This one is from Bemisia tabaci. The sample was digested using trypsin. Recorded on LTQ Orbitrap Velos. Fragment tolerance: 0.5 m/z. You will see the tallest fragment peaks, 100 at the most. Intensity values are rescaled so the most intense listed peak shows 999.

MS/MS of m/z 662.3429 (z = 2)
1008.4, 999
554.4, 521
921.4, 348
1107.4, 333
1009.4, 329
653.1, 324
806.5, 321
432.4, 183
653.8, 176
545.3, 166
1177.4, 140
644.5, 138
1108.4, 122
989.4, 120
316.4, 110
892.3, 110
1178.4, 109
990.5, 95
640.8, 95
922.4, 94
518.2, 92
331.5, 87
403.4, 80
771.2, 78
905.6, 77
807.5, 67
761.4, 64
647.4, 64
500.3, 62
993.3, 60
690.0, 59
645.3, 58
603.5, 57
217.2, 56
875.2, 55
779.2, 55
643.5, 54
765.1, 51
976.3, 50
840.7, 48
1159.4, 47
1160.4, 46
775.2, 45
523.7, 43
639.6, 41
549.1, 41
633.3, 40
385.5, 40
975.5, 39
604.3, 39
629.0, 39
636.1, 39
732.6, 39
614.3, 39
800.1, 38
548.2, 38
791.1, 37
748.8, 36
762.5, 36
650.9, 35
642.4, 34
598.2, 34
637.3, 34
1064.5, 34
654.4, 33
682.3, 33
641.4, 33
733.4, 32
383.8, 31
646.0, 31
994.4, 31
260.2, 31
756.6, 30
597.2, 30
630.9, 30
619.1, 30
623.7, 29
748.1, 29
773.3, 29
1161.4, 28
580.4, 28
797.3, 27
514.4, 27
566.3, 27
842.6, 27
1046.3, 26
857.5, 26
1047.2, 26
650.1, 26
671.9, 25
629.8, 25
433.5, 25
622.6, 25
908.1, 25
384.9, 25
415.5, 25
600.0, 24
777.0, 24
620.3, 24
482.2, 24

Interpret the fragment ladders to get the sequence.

Precursor (2+) at m/z 662.3429: neutral mass 1322.671 Da.

In the y series, reading runs from the C-terminus and begins at water plus a proton (19.018):
y2 260.2: +241.2 = a gap consistent with K/Q + L/I
y4 432.4: +172.2 = a gap consistent with A + T, or D + G
y5 545.3: +112.9 = L/I
y7 806.5: +261.2 = a gap consistent with F + N, or M(+15.99) + N
y8 921.4: +114.9 = D
y9 1008.4: +87.0 = S
y10 1107.4: +99.0 = V
Mass difference, last y ion to MH+: 216.3 = a gap consistent with D + T, or E + S

b-ion ladder, read starting at the N-terminus, from a single proton (1.007):
b2 217.2: +216.2 = a gap consistent with D + T, or E + S
b? 518.2: +301.0 = a gap consistent with D + W
b? 779.2: +261.0 = a gap consistent with F + N, or M(+15.99) + N
b? 892.3: +113.1 = L/I
b? 993.3: +101.0 = T
b? 1064.5: +71.2 = A
b? 1177.4: +112.9 = L/I
From the end of the b ladder to the whole peptide (MH+, less water): 128.3 = K/Q

Putting the steps together: {216.2}VSD{261.0}LTAL(K/Q). This is not a full sequence. Any L could be I.

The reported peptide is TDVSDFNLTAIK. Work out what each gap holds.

TD accounts for the 216.2 gap (calc. 216.075).
FN accounts for the 261.0 gap (calc. 261.111).
The whole peptide comes to 1322.672 Da, against 1322.671 measured.

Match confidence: very strong
Interpreted peaks: 1008.4 y9; 554.4 y10^2+; 921.4 y8; 1107.4 y10; 1009.4 y9 isotope; 653.1 precursor-H2O^2+; 806.5 y7; 432.4 y4; 545.3 y5; 1177.4 b11; 1108.4 y10 isotope; 892.3 b8; 1178.4 b11 isotope; 922.4 y8 isotope; 518.2 b5; 403.4 b4 or y7^2+; 807.5 y7 isotope; 500.3 b5-H2O; 993.3 b9; 217.2 b2; 875.2 b8-NH3; 779.2 b7; 976.3 b9-NH3; 975.5 b9-H2O; 1064.5 b10; 641.4 y6-H2O; 994.4 b9 isotope; 260.2 y2; 433.5 y4 isotope